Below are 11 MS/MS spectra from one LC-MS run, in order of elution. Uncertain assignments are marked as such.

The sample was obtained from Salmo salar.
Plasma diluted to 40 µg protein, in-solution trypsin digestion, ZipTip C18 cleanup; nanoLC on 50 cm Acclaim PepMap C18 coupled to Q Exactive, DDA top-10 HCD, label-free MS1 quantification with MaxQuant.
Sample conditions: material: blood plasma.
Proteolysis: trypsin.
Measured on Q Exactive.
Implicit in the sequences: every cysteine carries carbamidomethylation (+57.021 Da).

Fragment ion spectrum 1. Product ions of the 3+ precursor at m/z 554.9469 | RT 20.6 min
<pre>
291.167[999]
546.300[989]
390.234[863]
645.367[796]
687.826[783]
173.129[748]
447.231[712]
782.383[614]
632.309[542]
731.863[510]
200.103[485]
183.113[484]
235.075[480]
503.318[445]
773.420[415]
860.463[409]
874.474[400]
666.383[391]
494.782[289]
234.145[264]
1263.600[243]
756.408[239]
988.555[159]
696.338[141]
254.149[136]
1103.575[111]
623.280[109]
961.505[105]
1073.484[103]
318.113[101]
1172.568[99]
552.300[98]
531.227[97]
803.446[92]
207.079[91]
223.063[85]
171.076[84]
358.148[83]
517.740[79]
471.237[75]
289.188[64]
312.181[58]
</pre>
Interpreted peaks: y(2) 234.145, y(3) 291.167, y(4) 390.234, y(5) 503.318, y(6) 666.383, y(7) 803.446, y(8) 860.463, y(9) 988.555, y(9)^2 494.782, y(10) 1103.575, y(10)^2 552.300, y(11) 1263.600, y(11)^2 632.309, y(12)^2 696.338, y(13)^2 731.863, y(14)^2 782.383, y(12)-NH3^2 687.826, b(2)-H2O 183.113, b(3)-H2O 254.149, a(2) 173.129, internal AQ 200.103, internal GHY 358.148, internal GHYI 471.237
Candidate sequences:
1) VTAQCDKGHYIVGSK (99%)
Calculated mass: 1661.8195 Da; Protein match: C4b-binding protein alpha chain-like isoform X1 (LOC106612146, A0ABM3FA09); Position in protein: 114-128; Taxon: Salmo salar; Observed mass: 1661.819 Da
Looks chimeric with: M[+15.9949]STQVVSGGAR (2+, m/z 554.77): b(2) 235.075, y(5) 447.231, y(6) 546.300, y(7) 645.367, y(9) 874.474, y(10) 961.505

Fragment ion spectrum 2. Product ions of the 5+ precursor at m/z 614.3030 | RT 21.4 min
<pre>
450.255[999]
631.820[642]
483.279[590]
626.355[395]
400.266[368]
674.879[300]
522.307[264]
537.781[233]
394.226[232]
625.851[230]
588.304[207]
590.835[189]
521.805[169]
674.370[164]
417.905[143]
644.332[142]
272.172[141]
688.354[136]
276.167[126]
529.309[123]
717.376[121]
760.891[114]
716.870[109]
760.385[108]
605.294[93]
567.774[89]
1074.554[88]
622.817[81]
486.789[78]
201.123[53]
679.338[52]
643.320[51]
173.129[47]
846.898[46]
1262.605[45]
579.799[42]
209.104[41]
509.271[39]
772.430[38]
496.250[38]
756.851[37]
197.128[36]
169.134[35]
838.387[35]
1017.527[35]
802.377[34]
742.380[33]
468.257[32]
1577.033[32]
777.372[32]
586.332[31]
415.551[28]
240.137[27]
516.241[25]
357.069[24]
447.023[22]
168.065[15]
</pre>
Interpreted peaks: y(3) 400.266, y(4) 529.309, y(5) 644.332, y(6) 772.430, y(9) 1017.527, y(9)^2 509.271, y(10) 1074.554, y(10)^2 537.781, y(11)^2 588.304, y(12)^2 631.820, y(14)^2 716.870, y(15)^2 760.385, b(2) 201.123, b(5) 496.250, b(6) 643.320, b(18)^2 846.898, y(12)-H2O^2 622.817, b(3)-H2O 240.137, b(18)-NH3^2 838.387, a(2) 173.129, a(5) 468.257, y(14)^2 M+1 717.376, y(15)^2 M+1 760.891
Candidate sequences:
1) VTGTHFKPSTSGSSSSSGLSTGSGTKDEPRK (90%)
Calculated mass: 3066.4854 Da; Protein match: Fibrinogen alpha chain isoform X1 (fga, A0A1S3SBW9); Position in protein: 274-304; Taxon: Salmo salar; Observed mass: 3066.479 Da

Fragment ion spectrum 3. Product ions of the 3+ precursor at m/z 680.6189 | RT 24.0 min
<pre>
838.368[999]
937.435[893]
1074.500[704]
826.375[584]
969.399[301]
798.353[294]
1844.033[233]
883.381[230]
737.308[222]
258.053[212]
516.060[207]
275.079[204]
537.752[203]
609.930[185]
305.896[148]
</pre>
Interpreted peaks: y(6) 737.308, y(7) 838.368, y(8) 937.435, y(9) 1074.500, y(9)^2 537.752, y(14)^2 826.375, y(15)^2 883.381, b(2) 275.079, b(2)-NH3 258.053
Candidate sequences:
1) NCNGGYYHHVTCSESVR (90%)
Calculated mass: 2038.8374 Da; Observed mass: 2038.835 Da

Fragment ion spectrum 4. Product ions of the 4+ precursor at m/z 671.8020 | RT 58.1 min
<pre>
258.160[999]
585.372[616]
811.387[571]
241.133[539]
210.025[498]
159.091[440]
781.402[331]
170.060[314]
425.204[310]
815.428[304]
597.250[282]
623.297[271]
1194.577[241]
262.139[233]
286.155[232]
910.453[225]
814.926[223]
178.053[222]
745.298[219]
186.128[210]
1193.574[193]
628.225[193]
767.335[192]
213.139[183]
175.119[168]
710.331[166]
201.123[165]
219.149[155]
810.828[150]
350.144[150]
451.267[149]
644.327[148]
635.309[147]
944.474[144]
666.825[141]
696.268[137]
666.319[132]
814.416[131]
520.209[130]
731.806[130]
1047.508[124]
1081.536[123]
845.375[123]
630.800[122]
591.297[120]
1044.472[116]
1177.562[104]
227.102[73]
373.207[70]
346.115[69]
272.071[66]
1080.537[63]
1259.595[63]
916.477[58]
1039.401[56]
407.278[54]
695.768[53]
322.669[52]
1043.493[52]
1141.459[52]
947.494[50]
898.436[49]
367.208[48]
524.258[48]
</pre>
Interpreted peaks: y(2) 262.139, y(3) 425.204, y(5) 597.250, y(6) 710.331, y(7) 811.387, y(8) 910.453, y(9) 1047.508, y(9)^2 524.258, y(11) 1259.595, y(20)^3 767.335, b(2) 286.155, b(18)^2 1044.472, b(3)-H2O 367.208, a(2) 258.160, internal PDH 350.144, internal VVSS 373.207, internal HVTI 451.267, immonium W 159.091
Candidate sequences:
1) WVVSSAHCMHETPDHVTIGDYDK (90%)
Calculated mass: 2683.1795 Da; Protein match: Coagulation factor IX (FA9, C0HAI5); Position in protein: 280-302; Taxon: Salmo salar; Observed mass: 2683.179 Da

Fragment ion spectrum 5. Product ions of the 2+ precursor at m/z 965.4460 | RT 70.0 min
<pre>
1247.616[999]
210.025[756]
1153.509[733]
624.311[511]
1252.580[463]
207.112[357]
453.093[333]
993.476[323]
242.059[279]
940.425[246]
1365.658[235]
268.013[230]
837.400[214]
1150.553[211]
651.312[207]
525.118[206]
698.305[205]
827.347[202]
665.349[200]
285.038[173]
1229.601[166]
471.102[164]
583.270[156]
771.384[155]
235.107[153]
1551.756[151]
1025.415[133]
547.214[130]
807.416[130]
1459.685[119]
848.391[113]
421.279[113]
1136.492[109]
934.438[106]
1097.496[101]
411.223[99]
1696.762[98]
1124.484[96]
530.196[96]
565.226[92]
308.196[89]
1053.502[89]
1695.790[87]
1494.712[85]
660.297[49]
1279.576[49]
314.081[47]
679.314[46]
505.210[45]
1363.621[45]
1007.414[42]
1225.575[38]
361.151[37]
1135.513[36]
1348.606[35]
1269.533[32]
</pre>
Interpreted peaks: y(5) 651.312, y(6) 807.416, y(8) 993.476, y(9) 1153.509, y(10) 1252.580, y(11) 1365.658, y(12) 1494.712, y(13) 1551.756, y(15) 1695.790, y(15)^2 848.391, b(2) 235.107, b(6) 565.226, b(12) 1279.576, y(9)-H2O 1135.513, y(9)-NH3 1136.492, b(4)-H2O 361.151, b(6)-H2O 547.214, b(7)-H2O 660.297, a(2) 207.112, internal PMFE 505.210
Candidate sequences:
1) SFGSGELVCGERPMFEK (99%)
Calculated mass: 1928.8761 Da; Protein match: Prothrombin (LOC106561958, A0A1S3KUC3); Position in protein: 325-341; Taxon: Salmo salar; Observed mass: 1928.877 Da

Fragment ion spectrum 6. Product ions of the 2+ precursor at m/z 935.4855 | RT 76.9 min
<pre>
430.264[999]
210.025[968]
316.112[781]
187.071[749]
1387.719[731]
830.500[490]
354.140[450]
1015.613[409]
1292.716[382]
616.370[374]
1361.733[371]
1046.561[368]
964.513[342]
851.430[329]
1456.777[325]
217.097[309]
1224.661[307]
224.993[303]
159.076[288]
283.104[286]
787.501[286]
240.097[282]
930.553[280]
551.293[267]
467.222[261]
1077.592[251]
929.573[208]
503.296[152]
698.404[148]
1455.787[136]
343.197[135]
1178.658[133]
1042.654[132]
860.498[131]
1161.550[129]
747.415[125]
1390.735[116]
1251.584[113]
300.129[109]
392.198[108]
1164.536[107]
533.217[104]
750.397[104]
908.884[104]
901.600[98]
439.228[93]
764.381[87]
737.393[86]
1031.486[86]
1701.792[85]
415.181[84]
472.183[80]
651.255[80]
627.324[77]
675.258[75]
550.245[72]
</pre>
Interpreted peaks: y(7) 787.501, y(9) 1015.613, y(11) 1292.716, y(12) 1455.787, b(2) 187.071, b(3) 316.112, b(4) 415.181, b(6)-NH3 675.258, a(2) 159.076, internal TQL 343.197
Candidate sequences:
1) GEEVYNYDIATQLVKK (90%)
Calculated mass: 1868.9520 Da; Protein match: Hemopexin (hpxb, A0A1S3MVQ2); Position in protein: 173-188; Taxon: Salmo salar; Observed mass: 1868.956 Da

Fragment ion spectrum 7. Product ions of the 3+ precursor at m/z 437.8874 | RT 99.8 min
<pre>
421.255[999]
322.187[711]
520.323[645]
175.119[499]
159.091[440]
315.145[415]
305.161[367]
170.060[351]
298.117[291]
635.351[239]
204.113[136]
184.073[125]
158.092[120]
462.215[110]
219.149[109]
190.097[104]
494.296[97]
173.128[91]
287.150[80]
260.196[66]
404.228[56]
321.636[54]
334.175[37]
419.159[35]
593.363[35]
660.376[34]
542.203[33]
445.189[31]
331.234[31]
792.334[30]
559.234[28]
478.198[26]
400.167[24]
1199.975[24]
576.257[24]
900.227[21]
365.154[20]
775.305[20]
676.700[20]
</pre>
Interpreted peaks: y(1) 175.119, y(2) 322.187, y(3) 421.255, y(4) 520.323, y(5) 635.351, b(2) 315.145, b(3) 462.215, b(4) 576.257, b(6) 792.334, y(1)-NH3 158.092, y(2)-NH3 305.161, y(3)-NH3 404.228, b(2)-NH3 298.117, b(3)-NH3 445.189, b(4)-NH3 559.234, b(6)-NH3 775.305, a(2) 287.150, immonium W 159.091
Candidate sequences:
1) WQFNTDVVFR (99%)
Calculated mass: 1310.6408 Da; Protein match: Biotinidase (LOC106570600, A0A1S3M651); Position in protein: 172-181; Taxon: Salmo salar; Observed mass: 1310.640 Da

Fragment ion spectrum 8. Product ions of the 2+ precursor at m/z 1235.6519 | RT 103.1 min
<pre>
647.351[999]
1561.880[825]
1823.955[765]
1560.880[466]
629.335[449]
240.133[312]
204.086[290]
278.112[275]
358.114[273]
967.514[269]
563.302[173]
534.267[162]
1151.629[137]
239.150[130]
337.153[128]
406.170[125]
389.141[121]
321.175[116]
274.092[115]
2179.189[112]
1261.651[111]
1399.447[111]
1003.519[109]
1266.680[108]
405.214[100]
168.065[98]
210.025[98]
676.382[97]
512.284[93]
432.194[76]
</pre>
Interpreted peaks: y(3) 321.175, y(5) 563.302, y(6) 676.382, y(8) 967.514, y(10) 1151.629, y(16) 1823.955, b(2) 278.112, b(3) 406.170, b(4) 534.267, b(5) 647.351, b(3)-NH3 389.141, b(5)-H2O 629.335, internal LYQ 405.214
Candidate sequences:
1) YNQKLPYGNQLALYQILESSK (90%)
Calculated mass: 2469.2904 Da; Protein match: Kininogen (LOC106584303, A0A1S3PBB7); Position in protein: 51-71; Taxon: Salmo salar; Observed mass: 2469.289 Da

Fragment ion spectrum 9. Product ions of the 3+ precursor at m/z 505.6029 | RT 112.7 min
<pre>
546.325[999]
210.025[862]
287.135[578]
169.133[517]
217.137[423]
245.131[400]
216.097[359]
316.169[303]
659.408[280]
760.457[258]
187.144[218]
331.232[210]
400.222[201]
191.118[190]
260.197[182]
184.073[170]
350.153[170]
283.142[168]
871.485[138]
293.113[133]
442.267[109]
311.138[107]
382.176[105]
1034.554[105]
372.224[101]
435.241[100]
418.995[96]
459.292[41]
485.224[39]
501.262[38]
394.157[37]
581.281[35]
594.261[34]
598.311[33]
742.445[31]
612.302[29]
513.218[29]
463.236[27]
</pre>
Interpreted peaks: y(2) 260.197, y(3) 331.232, y(4) 459.292, y(5) 546.325, y(6) 659.408, y(7) 760.457, b(2) 245.131, b(3) 316.169, b(4) 463.236, y(4)-NH3 442.267, y(7)-H2O 742.445, y(8)-H2O 871.485, y(9)-H2O 1034.554, a(2) 217.137, a(4) 435.241, internal SQ 216.097, internal FY-CO 283.142, internal SQA 287.135, internal YE 293.113, internal FY 311.138, internal MAF 350.153, internal AFY 382.176, internal YET 394.157, internal ISQA 400.222, internal MAFY 513.218
Candidate sequences:
1) LMAFYETISQAIK (99%)
Calculated mass: 1513.7851 Da; Protein match: Apolipoprotein A-I (APOA1, B5XBH3); Position in protein: 249-261; Taxon: Salmo salar; Observed mass: 1513.787 Da

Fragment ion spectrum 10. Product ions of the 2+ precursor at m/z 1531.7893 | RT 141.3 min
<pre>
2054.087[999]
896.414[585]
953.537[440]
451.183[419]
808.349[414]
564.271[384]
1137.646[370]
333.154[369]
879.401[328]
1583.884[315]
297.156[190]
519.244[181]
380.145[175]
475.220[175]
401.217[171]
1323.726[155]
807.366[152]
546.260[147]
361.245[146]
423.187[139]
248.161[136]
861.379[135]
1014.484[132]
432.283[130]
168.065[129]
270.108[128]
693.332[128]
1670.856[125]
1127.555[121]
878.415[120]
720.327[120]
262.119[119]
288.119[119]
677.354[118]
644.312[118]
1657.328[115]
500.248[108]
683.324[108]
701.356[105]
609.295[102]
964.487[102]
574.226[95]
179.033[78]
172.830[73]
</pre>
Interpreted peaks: y(2) 248.161, y(3) 361.245, y(4) 432.283, y(9) 953.537, y(11) 1137.646, y(15) 1583.884, y(20) 2054.087, b(3) 288.119, b(4) 451.183, b(5) 564.271, b(8) 896.414, b(3)-H2O 270.108, b(5)-H2O 546.260, b(6)-H2O 693.332, b(7)-H2O 807.366, b(7)-NH3 808.349, b(8)-H2O 878.415, b(8)-NH3 879.401, a(4) 423.187, internal FN 262.119, internal PAQ 297.156, internal FNA 333.154, internal SEY 380.145
Candidate sequences:
1) ASEYIFNALPAQSSPYSVAISSYALALTK (90%)
Calculated mass: 3061.5648 Da; Protein match: Complement C3 (LOC106569365, A0A1S3LZ12); Position in protein: 1154-1182; Taxon: Salmo salar; Observed mass: 3061.564 Da

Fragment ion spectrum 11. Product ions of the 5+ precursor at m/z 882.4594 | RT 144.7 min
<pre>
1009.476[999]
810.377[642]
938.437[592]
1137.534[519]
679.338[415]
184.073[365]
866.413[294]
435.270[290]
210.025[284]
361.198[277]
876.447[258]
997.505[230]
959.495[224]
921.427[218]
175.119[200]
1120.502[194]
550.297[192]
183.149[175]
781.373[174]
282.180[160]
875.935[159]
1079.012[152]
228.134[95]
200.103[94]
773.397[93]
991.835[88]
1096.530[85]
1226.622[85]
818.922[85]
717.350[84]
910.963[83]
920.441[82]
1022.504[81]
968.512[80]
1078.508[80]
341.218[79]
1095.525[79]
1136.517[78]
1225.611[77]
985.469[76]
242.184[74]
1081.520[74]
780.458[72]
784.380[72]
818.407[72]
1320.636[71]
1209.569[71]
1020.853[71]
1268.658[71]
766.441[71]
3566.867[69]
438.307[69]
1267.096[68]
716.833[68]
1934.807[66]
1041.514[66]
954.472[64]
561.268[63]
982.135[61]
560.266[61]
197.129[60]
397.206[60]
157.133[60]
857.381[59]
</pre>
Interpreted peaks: y(1) 175.119, y(3) 435.270, y(4) 550.297, y(5) 679.338, y(6) 810.377, y(7) 938.437, y(8) 1009.476, y(9) 1137.534, b(3) 282.180, b(9) 954.472, y(9)-NH3 1120.502, y(9)-H2O^2 560.266, a(2) 157.133, internal QA 200.103, internal VQ 228.134, internal LK 242.184, internal PLAD 397.206, internal KPLV 438.307
Candidate sequences:
1) LAPLADNMQAQLKPLAENM[+15.9949]QAQLKPLVDNVQAQMEDLFR (65%)
2) LAPLADNM[+15.9949]QAQLKPLAENMQAQLKPLVDNVQAQMEDLFR (25%)
Protein match: Type-4 ice-structuring protein (AFP4, B5X6Y1); Position in protein: 71-109; Taxon: Salmo salar; Observed mass: 4407.261 Da